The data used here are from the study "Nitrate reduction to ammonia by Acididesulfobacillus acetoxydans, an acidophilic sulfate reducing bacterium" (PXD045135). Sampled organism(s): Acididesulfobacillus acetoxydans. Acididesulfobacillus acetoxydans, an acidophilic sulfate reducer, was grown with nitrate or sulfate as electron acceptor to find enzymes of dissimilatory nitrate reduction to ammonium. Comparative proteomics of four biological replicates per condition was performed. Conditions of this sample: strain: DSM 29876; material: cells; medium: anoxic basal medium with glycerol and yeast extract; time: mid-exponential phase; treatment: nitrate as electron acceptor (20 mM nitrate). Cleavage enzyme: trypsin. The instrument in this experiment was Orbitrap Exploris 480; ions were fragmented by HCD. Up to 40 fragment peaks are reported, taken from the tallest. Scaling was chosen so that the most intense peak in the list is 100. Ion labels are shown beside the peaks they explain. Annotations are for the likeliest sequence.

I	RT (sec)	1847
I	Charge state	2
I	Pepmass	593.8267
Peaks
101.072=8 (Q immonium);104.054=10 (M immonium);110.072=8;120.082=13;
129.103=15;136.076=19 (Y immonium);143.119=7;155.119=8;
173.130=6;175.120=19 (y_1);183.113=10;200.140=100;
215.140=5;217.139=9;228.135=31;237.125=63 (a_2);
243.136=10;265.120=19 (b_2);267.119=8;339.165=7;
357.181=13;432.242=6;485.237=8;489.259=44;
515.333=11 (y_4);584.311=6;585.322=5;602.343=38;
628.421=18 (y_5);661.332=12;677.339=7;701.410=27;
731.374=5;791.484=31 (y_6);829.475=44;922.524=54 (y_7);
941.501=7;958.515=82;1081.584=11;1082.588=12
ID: TYMYLQLVR (highly likely)
PTMs: none
Elemental formula: C55H87N13O14S
Precursor error: +14.5 ppm
Share of listed intensity explained: 31%
Cleavages seen: 5 of 8
From protein: ATPase involved in chromosome partitioning (DEACI_0310, A0A8S0W5B9)
Position in protein: 488-496
Probable second peptide in the scan: NIEQVIGWAR, 2+, precursor 593.32. Ions: b_2 = 228.14; b_3 = 357.18; y_3 = 432.24; b_4 = 485.24; y_4 = 489.26; b_5 = 584.31; y_5 = 602.34; y_6 = 701.41; y_7 = 829.48; y_8 = 958.52